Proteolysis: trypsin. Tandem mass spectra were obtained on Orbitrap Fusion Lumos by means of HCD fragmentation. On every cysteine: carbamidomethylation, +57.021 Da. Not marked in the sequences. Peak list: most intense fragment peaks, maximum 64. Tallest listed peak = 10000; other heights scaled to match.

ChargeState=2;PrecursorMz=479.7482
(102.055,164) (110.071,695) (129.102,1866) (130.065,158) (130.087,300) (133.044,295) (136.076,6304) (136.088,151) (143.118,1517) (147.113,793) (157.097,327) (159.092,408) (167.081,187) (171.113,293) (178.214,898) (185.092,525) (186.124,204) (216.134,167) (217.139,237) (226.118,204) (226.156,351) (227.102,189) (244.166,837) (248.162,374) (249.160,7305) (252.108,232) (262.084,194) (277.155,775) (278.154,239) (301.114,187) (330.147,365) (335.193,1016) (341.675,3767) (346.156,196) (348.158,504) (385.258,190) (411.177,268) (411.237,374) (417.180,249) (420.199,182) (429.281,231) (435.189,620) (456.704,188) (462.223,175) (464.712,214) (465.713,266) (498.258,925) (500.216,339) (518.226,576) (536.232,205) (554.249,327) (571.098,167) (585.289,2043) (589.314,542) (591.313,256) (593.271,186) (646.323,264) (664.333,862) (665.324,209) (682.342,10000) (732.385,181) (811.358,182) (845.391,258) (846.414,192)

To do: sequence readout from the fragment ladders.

The precursor appears at m/z 479.7482 with charge 2+; its neutral mass is 957.482 Da.

Here is the y series, read from the C-terminus and starting from water plus a proton (19.018):
y1 147.113: +128.095 = K
y2 248.162: +101.049 = T
y3 335.193: +87.031 = S
y4 498.258: +163.065 = Y
y5 585.289: +87.031 = S
y6 682.342: +97.053 = P
How far from the last y ion to MH+? 276.15 = a gap that could be L/I + Y

Putting the steps together: [276.15]PSYSTK. This is not a full sequence.

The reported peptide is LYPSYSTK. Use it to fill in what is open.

Gap 276.15 -> LY (276.147)
Peptide mass: 957.481 Da (calculated).

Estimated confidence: 99%
Peak annotations:
y1-H2O: 129.102
y1-NH3: 130.087
imm. Y: 136.076
y1: 147.113
int. PS-CO: 157.097
int. PS-H2O: 167.081
int. PS: 185.092
y2: 248.162
a2: 249.160
b2: 277.155
int. YPS-H2O: 330.147
y3: 335.193
y6 2+: 341.675
int. YPS: 348.158
int. PSYS: 435.189
y4: 498.258
int. PSYST: 536.232
y5: 585.289
y6-H2O: 664.333
y6: 682.342